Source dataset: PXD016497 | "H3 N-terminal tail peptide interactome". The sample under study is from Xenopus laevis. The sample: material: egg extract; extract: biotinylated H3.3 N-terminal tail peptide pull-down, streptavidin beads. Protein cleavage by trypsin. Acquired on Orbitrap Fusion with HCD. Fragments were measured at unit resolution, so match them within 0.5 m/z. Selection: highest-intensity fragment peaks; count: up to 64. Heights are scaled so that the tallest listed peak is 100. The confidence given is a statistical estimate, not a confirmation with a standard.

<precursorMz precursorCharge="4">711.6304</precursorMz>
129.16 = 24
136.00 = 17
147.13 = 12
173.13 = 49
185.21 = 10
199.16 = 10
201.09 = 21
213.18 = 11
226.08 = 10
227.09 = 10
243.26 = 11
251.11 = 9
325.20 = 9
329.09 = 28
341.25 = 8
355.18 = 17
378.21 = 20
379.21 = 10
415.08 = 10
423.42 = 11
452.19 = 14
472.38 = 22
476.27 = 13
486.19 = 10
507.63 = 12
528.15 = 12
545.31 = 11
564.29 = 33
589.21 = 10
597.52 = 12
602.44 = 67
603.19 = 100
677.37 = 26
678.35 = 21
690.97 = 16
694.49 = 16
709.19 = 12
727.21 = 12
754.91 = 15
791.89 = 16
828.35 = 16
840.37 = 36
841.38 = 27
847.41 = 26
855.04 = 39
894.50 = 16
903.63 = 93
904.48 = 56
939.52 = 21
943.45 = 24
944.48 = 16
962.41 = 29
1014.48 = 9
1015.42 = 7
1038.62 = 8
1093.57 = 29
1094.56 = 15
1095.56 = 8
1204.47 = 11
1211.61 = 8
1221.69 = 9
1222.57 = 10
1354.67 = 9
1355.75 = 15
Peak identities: y4 = 476.27 | y5 = 589.21 | y8 = 943.45 | y8++ = 472.38 | y9 = 1014.48 | y12 = 1354.67 | y15++ = 855.04 | y16++ = 903.63 | b8 = 840.37 | b9 = 939.52 | b10 = 1038.62 | y7-H2O = 828.35 | y8 isotope = 944.48 | y9 isotope = 1015.42
Best hit: VPINTLAMVVPPQEPDKAPEQLATER
Assignment confidence: 0.90
Modified residues: none | Formula: C125H207N33O40S | Monoisotopic mass: 2842.4899 Da | Precursor error: +0.9 ppm | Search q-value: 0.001 | Organism: Xenopus laevis